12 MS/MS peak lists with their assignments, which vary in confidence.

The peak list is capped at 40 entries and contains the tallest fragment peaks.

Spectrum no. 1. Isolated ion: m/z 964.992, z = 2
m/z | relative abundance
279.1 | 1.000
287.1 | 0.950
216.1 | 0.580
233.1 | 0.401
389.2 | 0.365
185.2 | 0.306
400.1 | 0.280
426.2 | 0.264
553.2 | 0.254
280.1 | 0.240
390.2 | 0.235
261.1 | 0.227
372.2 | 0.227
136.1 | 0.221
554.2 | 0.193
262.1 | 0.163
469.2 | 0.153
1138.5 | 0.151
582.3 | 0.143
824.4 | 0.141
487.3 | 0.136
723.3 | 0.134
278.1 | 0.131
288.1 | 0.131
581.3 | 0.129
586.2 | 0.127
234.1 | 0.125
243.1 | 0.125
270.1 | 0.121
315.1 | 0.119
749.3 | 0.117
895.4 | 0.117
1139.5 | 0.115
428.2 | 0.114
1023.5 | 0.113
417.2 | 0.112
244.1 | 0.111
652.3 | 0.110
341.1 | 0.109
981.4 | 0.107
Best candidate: SQALIDGAATAVYNKFPY
Confidence: fairly confident
Modified residues: none
Backbone bonds with an ion: 6 of 17
Source protein: Phycocyanin, alpha subunit (Tery_5048, Q10UW8)
Species: Trichodesmium erythraeum
Fragment annotation: 136.1 -> imm Y, 216.1 -> b2, 261.1 -> y2-H2O, 270.1 -> b3-NH3, 279.1 -> y2, 287.1 -> b3, 372.2 -> a4, 400.1 -> b4, 426.2 -> y3, 554.2 -> y4, 981.4 -> b11-H2O

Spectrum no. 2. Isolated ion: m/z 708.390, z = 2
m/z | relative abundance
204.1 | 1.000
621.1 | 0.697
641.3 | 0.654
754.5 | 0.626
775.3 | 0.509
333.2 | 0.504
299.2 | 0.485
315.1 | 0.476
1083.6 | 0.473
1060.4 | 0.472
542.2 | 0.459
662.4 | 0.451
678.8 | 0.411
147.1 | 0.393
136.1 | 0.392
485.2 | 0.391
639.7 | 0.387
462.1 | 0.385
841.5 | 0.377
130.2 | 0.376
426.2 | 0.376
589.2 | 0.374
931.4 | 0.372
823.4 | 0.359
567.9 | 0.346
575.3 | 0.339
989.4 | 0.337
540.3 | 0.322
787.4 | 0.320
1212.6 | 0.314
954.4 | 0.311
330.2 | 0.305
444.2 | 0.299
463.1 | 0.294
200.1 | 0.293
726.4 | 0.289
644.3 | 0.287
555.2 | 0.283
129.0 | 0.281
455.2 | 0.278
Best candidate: KLLEVGNSLELNS
Confidence: leaning
Fragment annotation: 333.2 -> y3, 444.2 -> y4-H2O, 462.1 -> y4, 575.3 -> y5, 644.3 -> y6-H2O, 662.4 -> y6, 726.4 -> a7, 754.5 -> b7, 841.5 -> b8, 1083.6 -> b10

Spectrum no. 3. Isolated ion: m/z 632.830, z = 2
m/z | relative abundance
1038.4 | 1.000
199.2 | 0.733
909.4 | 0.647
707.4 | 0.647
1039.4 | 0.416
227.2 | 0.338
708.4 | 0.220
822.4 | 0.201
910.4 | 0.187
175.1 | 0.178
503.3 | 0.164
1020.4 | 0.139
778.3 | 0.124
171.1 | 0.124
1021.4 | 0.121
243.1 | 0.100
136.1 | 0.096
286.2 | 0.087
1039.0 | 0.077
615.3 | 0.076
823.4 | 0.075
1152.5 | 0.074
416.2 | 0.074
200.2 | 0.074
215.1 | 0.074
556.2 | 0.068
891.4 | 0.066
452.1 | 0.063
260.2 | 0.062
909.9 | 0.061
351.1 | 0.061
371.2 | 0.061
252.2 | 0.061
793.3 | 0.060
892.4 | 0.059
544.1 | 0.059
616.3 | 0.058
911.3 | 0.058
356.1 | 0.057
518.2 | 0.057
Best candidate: IIESN(deam)GFSIQR
Confidence: confident
Modified residues: deamidation on N5
Backbone bonds with an ion: 8 of 10
Source protein: Magnesium protoporphyrin IX methyltransferase (Tery_4469, Q10WB8)
Species: Trichodesmium erythraeum
Fragment annotation: 175.1 -> y1, 199.2 -> a2, 227.2 -> b2, 286.2 -> y2-NH3, 356.1 -> b3, 416.2 -> y3, 503.3 -> y4, 615.3 -> b6, 707.4 -> y6, 708.4 -> y6 13C, 822.4 -> y7, 823.4 -> y7 13C, 891.4 -> y8-H2O, 909.4 -> y8, 1020.4 -> y9-H2O, 1038.4 -> y9

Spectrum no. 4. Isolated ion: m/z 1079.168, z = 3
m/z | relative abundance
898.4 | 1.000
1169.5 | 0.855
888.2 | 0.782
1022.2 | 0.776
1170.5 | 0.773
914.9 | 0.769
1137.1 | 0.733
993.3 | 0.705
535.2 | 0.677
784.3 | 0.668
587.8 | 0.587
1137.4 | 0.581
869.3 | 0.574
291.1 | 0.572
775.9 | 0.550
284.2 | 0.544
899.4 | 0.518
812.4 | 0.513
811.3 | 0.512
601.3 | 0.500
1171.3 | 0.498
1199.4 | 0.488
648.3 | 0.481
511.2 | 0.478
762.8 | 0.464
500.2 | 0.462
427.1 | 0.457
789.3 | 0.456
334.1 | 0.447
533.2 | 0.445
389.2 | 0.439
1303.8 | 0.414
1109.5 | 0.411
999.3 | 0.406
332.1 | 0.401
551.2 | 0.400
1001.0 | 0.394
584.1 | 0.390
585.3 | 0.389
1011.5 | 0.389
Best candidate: EMAISPVDATTTSVSEGM(ox)ELGTISYLEDSGK via the M+1 peak
Confidence: fairly confident
Modified residues: oxidation on M18
Backbone bonds with an ion: 9 of 30
Source protein: Phycobiliprotein ApcE (Tery_2210, Q112Y5)
Species: Trichodesmium erythraeum
Fragment annotation: 291.1 -> y3, 332.1 -> b3, 427.1 -> b4-H2O, 535.2 -> y5, 648.3 -> y6, 811.3 -> y7, 898.4 -> y8, 899.4 -> y8 13C, 1011.5 -> y9, 1169.5 -> y11, 1170.5 -> y11 13C, 1303.8 -> y25++

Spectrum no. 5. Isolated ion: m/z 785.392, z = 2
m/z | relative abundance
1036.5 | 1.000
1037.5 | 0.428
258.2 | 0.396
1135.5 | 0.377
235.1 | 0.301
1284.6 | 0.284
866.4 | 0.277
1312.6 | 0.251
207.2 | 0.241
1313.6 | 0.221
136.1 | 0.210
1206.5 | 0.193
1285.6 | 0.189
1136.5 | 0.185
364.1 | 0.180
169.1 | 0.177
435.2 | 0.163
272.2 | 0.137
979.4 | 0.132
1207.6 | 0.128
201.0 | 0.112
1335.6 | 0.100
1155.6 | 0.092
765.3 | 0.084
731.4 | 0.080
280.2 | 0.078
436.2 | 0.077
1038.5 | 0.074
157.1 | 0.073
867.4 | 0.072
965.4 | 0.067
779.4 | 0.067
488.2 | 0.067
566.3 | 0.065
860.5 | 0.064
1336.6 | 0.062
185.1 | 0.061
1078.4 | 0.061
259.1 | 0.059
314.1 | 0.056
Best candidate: YAEAVGLTTLAAEPAA with a sodium ion in place of a proton (+21.982 Da) (unlocalised)
Confidence: fairly confident
Source protein: Gas vesicle protein A (gvpA, Q112M7)
Species: Trichodesmium erythraeum
Fragment annotation: 207.2 -> a2, 235.1 -> b2, 258.2 -> y3, 364.1 -> b3, 435.2 -> b4, 765.3 -> y8, 866.4 -> y9, 867.4 -> y9 13C, 979.4 -> y10, 1036.5 -> y11, 1037.5 -> y11 13C, 1135.5 -> y12, 1136.5 -> y12 13C, 1206.5 -> y13, 1207.6 -> y13 13C, 1284.6 -> a13, 1312.6 -> b13, 1313.6 -> b13 13C, 1335.6 -> y14, 1336.6 -> y14 13C

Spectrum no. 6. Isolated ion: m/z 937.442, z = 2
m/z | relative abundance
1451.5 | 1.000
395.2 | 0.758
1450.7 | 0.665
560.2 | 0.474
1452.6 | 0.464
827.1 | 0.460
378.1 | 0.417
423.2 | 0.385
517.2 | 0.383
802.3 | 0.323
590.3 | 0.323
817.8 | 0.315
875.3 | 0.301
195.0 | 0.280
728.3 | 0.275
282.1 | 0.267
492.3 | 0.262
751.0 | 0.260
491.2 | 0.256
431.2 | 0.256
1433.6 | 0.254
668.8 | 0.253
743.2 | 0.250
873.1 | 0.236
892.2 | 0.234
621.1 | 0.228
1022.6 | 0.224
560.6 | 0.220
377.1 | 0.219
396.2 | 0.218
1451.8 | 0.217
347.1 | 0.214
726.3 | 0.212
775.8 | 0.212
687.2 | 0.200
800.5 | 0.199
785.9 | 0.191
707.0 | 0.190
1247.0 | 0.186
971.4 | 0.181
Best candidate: IDGHPTTEFSLDEAANR via the M+1 peak
Confidence: fairly confident
Modified residues: none
Backbone bonds with an ion: 6 of 16
Source protein: Carboxyl-terminal-processing protease (Tery_1138, Q116S4)
Species: Trichodesmium erythraeum
Fragment annotation: 395.2 -> a4, 423.2 -> b4, 431.2 -> y4, 492.3 -> a5, 560.2 -> y5, 621.1 -> b6, 726.3 -> y13++, 875.3 -> y8, 1022.6 -> y9, 1433.6 -> y13-NH3, 1450.7 -> y13

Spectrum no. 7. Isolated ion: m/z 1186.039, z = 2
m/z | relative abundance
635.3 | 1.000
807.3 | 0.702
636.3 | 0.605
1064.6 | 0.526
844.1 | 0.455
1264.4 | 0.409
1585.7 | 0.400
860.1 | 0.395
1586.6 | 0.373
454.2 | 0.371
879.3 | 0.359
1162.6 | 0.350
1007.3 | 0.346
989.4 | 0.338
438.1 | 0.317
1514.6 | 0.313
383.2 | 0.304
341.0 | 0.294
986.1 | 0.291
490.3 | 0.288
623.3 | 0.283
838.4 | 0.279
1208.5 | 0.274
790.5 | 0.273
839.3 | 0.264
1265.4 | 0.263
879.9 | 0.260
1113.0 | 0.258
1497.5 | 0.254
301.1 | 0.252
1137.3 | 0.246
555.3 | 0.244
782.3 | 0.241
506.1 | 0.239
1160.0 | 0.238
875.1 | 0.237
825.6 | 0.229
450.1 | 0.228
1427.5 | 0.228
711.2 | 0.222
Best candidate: SILEGTALASYEEQAGDNC(cam)WR via the M+1 peak
Confidence: fairly confident
Modified residues: carbamidomethylation on C19
Backbone bonds with an ion: 6 of 20
Source protein: Uncharacterized protein (Tery_0869, Q117Q0)
Species: Trichodesmium erythraeum
Fragment annotation: 635.3 -> y4, 807.3 -> y6, 838.4 -> b9-H2O, 989.4 -> y8-NH3, 1264.4 -> y10, 1265.4 -> y10 13C, 1427.5 -> y11, 1514.6 -> y12, 1585.7 -> y13, 1586.6 -> y13 13C

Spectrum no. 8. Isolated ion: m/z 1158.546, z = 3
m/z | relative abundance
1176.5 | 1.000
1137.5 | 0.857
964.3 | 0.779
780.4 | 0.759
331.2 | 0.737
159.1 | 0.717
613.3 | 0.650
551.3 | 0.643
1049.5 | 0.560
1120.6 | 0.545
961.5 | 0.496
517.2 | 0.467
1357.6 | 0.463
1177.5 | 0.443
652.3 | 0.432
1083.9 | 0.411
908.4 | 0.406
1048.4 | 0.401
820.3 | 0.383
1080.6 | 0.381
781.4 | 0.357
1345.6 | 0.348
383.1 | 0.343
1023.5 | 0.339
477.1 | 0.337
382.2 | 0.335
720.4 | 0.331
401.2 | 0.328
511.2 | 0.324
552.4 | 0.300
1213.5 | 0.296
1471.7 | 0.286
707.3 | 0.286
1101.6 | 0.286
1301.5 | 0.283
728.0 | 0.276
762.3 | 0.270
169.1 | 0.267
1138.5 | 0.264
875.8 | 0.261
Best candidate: NTPWAHLDIAGPVWVDTENGYNN(deam)QGATGYGVR
Confidence: fairly confident
Modified residues: deamidation on N23
Backbone bonds with an ion: 14 of 31
Source protein: Probable cytosol aminopeptidase (pepA, Q11A96)
Species: Trichodesmium erythraeum
Fragment annotation: 159.1 -> imm W, 331.2 -> y3, 551.3 -> y5, 552.4 -> y5 13C, 652.3 -> y6, 707.3 -> b6, 762.3 -> y8-H2O, 780.4 -> y8, 781.4 -> y8 13C, 820.3 -> b7, 908.4 -> y9, 1023.5 -> y10, 1048.4 -> b9, 1120.6 -> y31+++, 1137.5 -> y11, 1138.5 -> y11 13C, 1176.5 -> b11, 1177.5 -> b11 13C, 1213.5 -> y23++, 1357.6 -> y13, 1471.7 -> y14

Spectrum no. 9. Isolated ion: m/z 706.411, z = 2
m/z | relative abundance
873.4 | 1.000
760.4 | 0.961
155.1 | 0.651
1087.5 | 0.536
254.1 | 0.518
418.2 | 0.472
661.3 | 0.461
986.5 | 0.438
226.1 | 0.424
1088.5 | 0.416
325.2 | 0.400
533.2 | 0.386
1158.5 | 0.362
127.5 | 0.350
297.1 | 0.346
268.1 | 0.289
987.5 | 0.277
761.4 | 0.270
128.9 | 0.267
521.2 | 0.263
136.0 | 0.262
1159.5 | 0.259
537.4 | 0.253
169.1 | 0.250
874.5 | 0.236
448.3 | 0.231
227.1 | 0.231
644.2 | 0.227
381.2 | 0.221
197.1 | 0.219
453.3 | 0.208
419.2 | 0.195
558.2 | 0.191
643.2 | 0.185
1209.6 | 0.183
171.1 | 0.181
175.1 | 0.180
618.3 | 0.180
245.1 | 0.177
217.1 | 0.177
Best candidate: GPVATLLVQN(deam)GTLK
Confidence: fairly confident
Modified residues: deamidation on N10
Backbone bonds with an ion: 9 of 13
Source protein: Translation initiation factor IF-2 (infB, Q10XM3)
Species: Trichodesmium erythraeum
Fragment annotation: 155.1 -> b2, 226.1 -> a3, 254.1 -> b3, 297.1 -> a4, 325.2 -> b4, 381.2 -> y7++, 418.2 -> y4, 521.2 -> b6-H2O, 533.2 -> y5, 643.2 -> y6-H2O, 644.2 -> y6-NH3, 661.3 -> y6, 760.4 -> y7, 761.4 -> y7 13C, 873.4 -> y8, 874.5 -> y8 13C, 986.5 -> y9, 987.5 -> y9 13C, 1087.5 -> y10, 1088.5 -> y10 13C, 1158.5 -> y11, 1159.5 -> y11 13C

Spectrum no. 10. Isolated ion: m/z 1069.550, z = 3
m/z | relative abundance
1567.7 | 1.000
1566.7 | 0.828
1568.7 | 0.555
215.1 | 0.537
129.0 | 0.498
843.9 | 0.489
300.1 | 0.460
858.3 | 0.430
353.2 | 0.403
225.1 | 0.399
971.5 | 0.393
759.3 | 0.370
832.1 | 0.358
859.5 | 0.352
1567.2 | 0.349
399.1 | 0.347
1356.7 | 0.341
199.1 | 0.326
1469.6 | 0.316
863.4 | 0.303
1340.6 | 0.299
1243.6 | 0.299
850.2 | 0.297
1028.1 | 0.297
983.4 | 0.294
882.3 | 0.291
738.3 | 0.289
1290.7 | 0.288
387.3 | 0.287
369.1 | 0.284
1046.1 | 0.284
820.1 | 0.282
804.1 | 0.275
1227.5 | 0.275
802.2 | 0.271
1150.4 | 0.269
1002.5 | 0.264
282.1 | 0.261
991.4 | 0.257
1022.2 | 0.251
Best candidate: EIGVETGGSNIQFAVHPLNGDVIVIEMNPR via the M+1 peak
Confidence: fairly confident
Modified residues: none
Backbone bonds with an ion: 8 of 29
Source protein: Carbamoyl phosphate synthase large chain (carB, Q110M4)
Species: Trichodesmium erythraeum
Fragment annotation: 215.1 -> a2, 225.1 -> b2-H2O, 282.1 -> b3-H2O, 300.1 -> b3, 369.1 -> y3-NH3, 399.1 -> b4, 759.3 -> y6, 820.1 -> b16++, 858.3 -> y7, 971.5 -> y8, 1356.7 -> y12, 1469.6 -> y13, 1566.7 -> y14

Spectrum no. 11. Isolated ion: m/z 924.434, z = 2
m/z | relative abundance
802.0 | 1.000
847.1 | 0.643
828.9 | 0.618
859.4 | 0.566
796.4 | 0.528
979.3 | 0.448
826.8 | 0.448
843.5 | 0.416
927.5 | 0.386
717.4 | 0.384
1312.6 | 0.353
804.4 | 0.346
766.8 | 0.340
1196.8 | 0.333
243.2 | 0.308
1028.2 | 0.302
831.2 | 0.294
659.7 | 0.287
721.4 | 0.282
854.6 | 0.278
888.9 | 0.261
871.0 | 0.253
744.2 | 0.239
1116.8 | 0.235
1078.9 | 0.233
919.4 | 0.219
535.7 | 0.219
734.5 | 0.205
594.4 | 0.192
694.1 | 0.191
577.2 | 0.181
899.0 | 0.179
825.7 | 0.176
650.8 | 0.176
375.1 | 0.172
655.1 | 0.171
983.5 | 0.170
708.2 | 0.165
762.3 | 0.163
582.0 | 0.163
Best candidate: NQIDQDNTN(deam)STQIIDK
Confidence: tentative
Lower-ranked matches: NQIDQDN(deam)TNSTQIIDK, doubtful
The peaks do not settle the modification site.
Fragment annotation under the best match: 243.2 -> b2, 375.1 -> y3, 717.4 -> y6, 804.4 -> y7, 919.4 -> y8

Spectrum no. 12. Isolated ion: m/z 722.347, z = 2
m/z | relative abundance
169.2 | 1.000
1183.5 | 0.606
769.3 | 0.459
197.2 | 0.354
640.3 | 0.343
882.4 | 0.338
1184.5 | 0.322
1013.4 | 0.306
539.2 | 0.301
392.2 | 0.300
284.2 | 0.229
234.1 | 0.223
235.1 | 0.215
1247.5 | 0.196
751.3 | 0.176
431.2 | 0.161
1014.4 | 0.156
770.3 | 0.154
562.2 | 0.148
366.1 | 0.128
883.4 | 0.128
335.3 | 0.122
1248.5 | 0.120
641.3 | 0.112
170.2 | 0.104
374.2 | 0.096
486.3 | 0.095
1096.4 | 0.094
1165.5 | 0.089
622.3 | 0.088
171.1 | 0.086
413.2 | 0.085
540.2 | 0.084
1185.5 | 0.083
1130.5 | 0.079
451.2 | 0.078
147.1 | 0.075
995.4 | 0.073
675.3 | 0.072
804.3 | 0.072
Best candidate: PVSM(ox)MIETFGTSK
Confidence: confident
Modified residues: oxidation on M4
Backbone bonds with an ion: 11 of 12
Source protein: S-adenosylmethionine synthase (metK, Q10VU5)
Species: Trichodesmium erythraeum
Fragment annotation: 147.1 -> y1, 169.2 -> a2, 197.2 -> b2, 234.1 -> y2, 284.2 -> b3, 335.3 -> y3, 374.2 -> y4-H2O, 392.2 -> y4, 413.2 -> b4-H2O, 431.2 -> b4, 539.2 -> y5, 540.2 -> y5 13C, 562.2 -> b5, 622.3 -> y6-H2O, 640.3 -> y6, 641.3 -> y6 13C, 675.3 -> b6, 751.3 -> y7-H2O, 769.3 -> y7, 770.3 -> y7 13C, 804.3 -> b7, 882.4 -> y8, 883.4 -> y8 13C, 995.4 -> y9-H2O, 1013.4 -> y9, 1014.4 -> y9 13C, 1247.5 -> y11, 1248.5 -> y11 13C

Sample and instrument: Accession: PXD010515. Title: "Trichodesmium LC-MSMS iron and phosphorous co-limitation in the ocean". Organism of origin: Trichodesmium erythraeum IMS101. Recorded for this sample: strain: IMS101. Proteolytic enzyme: trypsin. The peptides were measured on Orbitrap Fusion. Fragment masses are of low resolution, good to about 0.5 m/z.